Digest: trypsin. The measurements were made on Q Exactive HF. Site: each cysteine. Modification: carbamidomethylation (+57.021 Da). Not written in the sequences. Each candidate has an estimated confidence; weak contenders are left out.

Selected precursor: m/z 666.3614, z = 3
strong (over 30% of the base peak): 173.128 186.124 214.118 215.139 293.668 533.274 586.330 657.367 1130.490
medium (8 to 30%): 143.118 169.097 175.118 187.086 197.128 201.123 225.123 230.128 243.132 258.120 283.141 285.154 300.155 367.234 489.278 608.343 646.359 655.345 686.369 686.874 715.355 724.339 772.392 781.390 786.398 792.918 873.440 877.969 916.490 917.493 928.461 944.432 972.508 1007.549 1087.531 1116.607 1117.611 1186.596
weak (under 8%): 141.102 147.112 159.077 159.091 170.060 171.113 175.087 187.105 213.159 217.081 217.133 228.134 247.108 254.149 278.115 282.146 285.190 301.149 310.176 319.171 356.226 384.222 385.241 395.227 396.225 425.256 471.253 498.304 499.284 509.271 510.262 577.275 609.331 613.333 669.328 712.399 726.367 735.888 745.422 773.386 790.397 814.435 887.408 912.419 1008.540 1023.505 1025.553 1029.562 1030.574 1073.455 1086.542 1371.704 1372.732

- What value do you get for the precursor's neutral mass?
  First m/z − 1.00728, then × 3: 1996.062 Da.

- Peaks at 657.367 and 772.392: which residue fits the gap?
  Spacing 115.025 -> aspartate (D), residue mass 115.027.

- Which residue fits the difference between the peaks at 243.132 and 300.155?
  A gap of 57.023 fits glycine (G), residue mass 57.021.

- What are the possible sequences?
  ELGINVGKVDVTDAPGLSGR, firm

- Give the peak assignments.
  586.330	y6
186.124	int GK
173.128	int VT-CO
215.139	a2
657.367	y7
293.668	y6^2+
873.440	y9
772.392	y8
489.278	y5
143.118	int LG-CO
1087.531	y11
877.969	y18^2+
225.123	b2-H2O
1186.596	y12
300.155	b3
1007.549	b10-H2O
972.508	y10
608.343	b6-H2O
686.874	y14^2+ M+1
175.118	y1
686.369	y14^2+
792.918	y16^2+
243.132	b2
201.123	int VT
285.154	y6-NH3^2+
169.097	int AP
395.227	b4-H2O
609.331	b6-NH3
384.222	int GINV
1008.540	b10-NH3
141.102	int AP-CO
613.333	b12^2+
509.271	b5-H2O
735.888	y15^2+
1371.704	y14
228.134	int IN
319.171	y3
217.081	int TD
171.113	int LG
1025.553	b10
285.190	int VGK
510.262	b5-NH3
282.146	b3-H2O
Probable co-eluting peptide: NVSLGNVIPASMK (2+, m/z 665.37): y1 147.112, b2 214.118, b3 301.149, b5 471.253, y5 533.274, y6 646.359, y7 745.422, y9 916.490, y11 1116.607